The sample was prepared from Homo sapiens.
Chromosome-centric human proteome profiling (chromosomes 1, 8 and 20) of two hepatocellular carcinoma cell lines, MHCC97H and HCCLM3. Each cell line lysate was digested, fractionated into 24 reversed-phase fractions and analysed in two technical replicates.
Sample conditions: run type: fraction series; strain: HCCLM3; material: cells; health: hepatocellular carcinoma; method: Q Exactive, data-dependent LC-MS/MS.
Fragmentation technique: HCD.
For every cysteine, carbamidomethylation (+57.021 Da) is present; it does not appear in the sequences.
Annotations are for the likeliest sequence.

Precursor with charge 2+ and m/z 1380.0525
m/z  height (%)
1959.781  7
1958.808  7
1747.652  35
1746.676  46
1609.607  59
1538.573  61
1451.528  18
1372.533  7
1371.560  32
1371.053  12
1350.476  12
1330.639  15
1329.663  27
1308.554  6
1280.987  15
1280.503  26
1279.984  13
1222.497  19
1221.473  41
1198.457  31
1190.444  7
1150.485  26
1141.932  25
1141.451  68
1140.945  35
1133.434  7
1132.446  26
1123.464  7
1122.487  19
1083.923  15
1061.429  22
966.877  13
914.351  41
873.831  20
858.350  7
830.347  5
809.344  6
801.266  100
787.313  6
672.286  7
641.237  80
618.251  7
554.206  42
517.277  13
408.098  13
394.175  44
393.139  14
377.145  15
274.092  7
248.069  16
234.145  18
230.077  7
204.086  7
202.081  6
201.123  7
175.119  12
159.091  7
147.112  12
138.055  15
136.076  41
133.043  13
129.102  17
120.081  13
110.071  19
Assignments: y1+ at 147.11; y2+ at 234.15; y3+ at 394.18; y4+ at 554.21; y5+ at 641.24; y6+ at 801.27; y7+ at 914.35; y8+ at 1061.43; y10+ at 1350.48; y11+ at 1451.53; y12+ at 1538.57; y13+ at 1609.61; y14+ at 1746.68; y14++ at 873.83; y15++ at 966.88; y17++ at 1083.92; y18++ at 1140.95; y19++ at 1198.46; y20++ at 1279.98; b2+ at 201.12; b9+ at 1150.49; b11+ at 1308.55; b16+ at 1958.81; y1-H2O+ at 129.10; y3-NH3+ at 377.15; y18-NH3++ at 1132.45; b7-H2O+ at 809.34; precursor-H2O++ at 1371.05; internal-N[Deamidated]N-CO at 202.08; internal-N[Deamidated]N at 230.08; internal-CS at 248.07; internal-YN[Deamidated]N at 393.14; internal-CSC at 408.10; immonium H at 110.07; immonium F at 120.08; immonium C(cam) at 133.04; immonium Y at 136.08; immonium W at 159.09; y18++ 13C at 1141.45; precursor-H2O++ 13C at 1371.56
Best hit: VTYN[Deamidated]NFSWHASTECFLCSCCSK
Chance of being right: 80%
Alternative assignments: VTYNN[Deamidated]FSWHASTECFLCSCCSK 20%
Localization is not certain.
Protein match: Testin (TES, Q9UGI8)
Location: 375-396
Species: Homo sapiens